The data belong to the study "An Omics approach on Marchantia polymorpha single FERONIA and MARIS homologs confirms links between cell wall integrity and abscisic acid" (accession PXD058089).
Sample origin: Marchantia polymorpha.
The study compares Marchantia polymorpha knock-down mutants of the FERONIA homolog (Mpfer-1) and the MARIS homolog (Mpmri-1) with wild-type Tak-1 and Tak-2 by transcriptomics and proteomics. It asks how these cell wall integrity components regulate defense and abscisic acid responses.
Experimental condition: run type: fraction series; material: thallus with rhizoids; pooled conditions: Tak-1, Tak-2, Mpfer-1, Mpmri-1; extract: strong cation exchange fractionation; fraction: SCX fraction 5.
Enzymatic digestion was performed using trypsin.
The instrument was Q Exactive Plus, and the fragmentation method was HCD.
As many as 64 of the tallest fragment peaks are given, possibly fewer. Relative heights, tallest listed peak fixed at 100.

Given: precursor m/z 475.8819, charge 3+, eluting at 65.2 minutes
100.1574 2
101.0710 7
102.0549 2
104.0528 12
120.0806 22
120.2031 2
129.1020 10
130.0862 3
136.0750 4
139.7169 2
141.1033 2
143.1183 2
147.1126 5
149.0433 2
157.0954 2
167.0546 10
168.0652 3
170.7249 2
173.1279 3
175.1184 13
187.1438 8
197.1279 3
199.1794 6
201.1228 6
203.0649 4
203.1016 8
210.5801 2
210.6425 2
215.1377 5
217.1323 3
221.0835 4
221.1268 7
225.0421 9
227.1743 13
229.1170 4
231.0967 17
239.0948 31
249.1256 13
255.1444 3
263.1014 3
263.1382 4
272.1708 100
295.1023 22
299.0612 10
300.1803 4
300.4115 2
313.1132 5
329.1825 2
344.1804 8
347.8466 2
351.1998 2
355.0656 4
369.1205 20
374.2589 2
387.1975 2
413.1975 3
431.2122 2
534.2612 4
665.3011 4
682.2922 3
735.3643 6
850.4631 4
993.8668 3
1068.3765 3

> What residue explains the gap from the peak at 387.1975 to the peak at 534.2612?
Measured gap 147.0637 versus residue mass 147.0684: a match to phenylalanine (F).

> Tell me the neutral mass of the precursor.
1424.624 Da, obtained as 3 × (m/z − 1.00728).

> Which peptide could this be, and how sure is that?
TELSQSDMFDPR
Reliability: 99%

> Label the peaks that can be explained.
101.0710 → imm Q
102.0549 → imm E
104.0528 → imm M
120.0806 → imm F
173.1279 → int. LS-CO
175.1184 → y1
201.1228 → int. LS
203.0649 → int. SD
203.1016 → a2
231.0967 → b2
255.1444 → y2-NH3
263.1014 → int. FD
272.1708 → y2
329.1825 → int. LSQ
344.1804 → b3
387.1975 → y3
413.1975 → b4-H2O
431.2122 → b4
534.2612 → y4
665.3011 → y5

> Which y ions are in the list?
y1, y2, y3, y4 and y5.

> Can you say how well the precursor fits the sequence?
The deviation from the calculated m/z of 475.8820 is -0.2 ppm.